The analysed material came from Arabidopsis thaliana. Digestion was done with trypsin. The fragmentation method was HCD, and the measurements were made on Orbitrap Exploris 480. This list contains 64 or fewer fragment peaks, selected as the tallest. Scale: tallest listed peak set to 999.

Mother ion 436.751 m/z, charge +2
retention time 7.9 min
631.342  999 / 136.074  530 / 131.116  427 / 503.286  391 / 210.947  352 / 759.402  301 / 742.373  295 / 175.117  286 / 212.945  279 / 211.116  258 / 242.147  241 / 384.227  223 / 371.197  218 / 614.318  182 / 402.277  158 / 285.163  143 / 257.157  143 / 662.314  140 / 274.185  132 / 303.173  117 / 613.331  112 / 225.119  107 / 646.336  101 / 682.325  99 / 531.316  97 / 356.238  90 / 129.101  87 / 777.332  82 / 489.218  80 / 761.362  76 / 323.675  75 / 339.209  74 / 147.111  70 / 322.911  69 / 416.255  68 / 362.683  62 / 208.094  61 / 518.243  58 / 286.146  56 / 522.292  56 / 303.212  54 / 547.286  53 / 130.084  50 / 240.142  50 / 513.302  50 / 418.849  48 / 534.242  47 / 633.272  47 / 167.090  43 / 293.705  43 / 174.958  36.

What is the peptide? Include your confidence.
{"IQQSLQR": "very strong"}

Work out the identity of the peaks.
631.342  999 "y5" / 136.074  530 "unassigned" / 131.116  427 "unassigned" / 503.286  391 "y4" / 210.947  352 "unassigned" / 759.402  301 "y6" / 742.373  295 "y6-NH3" / 175.117  286 "y1" / 212.945  279 "unassigned" / 211.116  258 "unassigned" / 242.147  241 "b2" / 384.227  223 "unassigned" / 371.197  218 "y6-H2O^2" / 614.318  182 "y5-NH3" / 402.277  158 "unassigned" / 285.163  143 "y2-H2O" / 257.157  143 "unassigned" / 662.314  140 "unassigned" / 274.185  132 "unassigned" / 303.173  117 "y2" / 613.331  112 "y5-H2O" / 225.119  107 "b2-NH3" / 646.336  101 "unassigned" / 682.325  99 "unassigned" / 531.316  97 "unassigned" / 356.238  90 "unassigned" / 129.101  87 "unassigned" / 777.332  82 "unassigned" / 489.218  80 "unassigned" / 761.362  76 "unassigned" / 323.675  75 "unassigned" / 339.209  74 "unassigned" / 147.111  70 "unassigned" / 322.911  69 "unassigned" / 416.255  68 "y3" / 362.683  62 "unassigned" / 208.094  61 "unassigned" / 518.243  58 "unassigned" / 286.146  56 "y2-NH3" / 522.292  56 "unassigned" / 303.212  54 "unassigned" / 547.286  53 "unassigned" / 130.084  50 "unassigned" / 240.142  50 "unassigned" / 513.302  50 "unassigned" / 418.849  48 "unassigned" / 534.242  47 "unassigned" / 633.272  47 "unassigned" / 167.090  43 "unassigned" / 293.705  43 "unassigned" / 174.958  36 "unassigned".